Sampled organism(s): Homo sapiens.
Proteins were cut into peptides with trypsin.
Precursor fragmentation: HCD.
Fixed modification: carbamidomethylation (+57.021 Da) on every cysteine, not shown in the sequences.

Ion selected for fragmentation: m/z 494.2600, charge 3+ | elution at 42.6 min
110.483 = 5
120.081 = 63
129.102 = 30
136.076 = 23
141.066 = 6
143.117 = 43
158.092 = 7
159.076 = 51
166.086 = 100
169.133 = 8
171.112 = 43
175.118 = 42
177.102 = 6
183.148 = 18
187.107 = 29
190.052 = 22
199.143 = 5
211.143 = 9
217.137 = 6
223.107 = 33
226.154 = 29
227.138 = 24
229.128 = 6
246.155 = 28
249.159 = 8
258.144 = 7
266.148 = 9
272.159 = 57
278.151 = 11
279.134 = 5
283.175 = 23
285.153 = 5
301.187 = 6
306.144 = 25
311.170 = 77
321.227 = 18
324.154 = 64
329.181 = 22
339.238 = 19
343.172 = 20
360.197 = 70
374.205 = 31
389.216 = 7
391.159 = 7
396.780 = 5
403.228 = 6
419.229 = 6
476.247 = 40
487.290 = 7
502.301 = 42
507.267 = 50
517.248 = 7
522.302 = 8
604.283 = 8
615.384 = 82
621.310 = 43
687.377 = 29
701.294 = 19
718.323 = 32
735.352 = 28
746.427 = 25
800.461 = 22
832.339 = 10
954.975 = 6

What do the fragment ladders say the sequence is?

With a charge of 3+, the precursor at m/z 494.2600 amounts to 1479.758 Da as a neutral molecule.

y fragments, read from the C-terminus, starting with one water and one proton (19.018):
y1 175.118: +156.100 = R
y2 246.155: +71.037 = A
y3 360.197: +114.042 = N
y4 507.267: +147.070 = F
y5 621.310: +114.043 = N
y6 735.352: +114.042 = N
Subtracting the last y ion from MH+: 745.41 = a gap, not read here

b series (read from the N-terminus; start 1.007, a proton):
b2 226.154: +225.147 = possibly K + P (order not shown)
b3 339.238: +113.084 = L/I
b4 502.301: +163.063 = Y
b5 615.384: +113.083 = L/I
b6 746.427: +131.043 = M

Partial sequence: [225.147 Da]LYLMNNFNAR. Mass does not tell L from I, so L stands for either.

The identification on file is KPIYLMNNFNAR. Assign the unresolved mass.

KP weighs 225.148, for the gap of 225.147.
Whole peptide: calculated 1479.766 Da, measured 1479.758.

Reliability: 99%
Fragment assignments: {"y1": 175.118, "y2": 246.155, "y3": 360.197, "y4": 507.267, "y5": 621.310, "y6": 735.352, "b2": 226.154, "b3": 339.238, "b4": 502.301, "b5": 615.384, "b6": 746.427, "y1-NH3": 158.092, "y2-NH3": 229.128, "y3-NH3": 343.172, "y5-NH3": 604.283, "y6-NH3": 718.323, "b3-H2O": 321.227, "int. PIY": 374.205, "int. PIYL": 487.290, "Imm-F": 120.081, "Imm-Y": 136.076}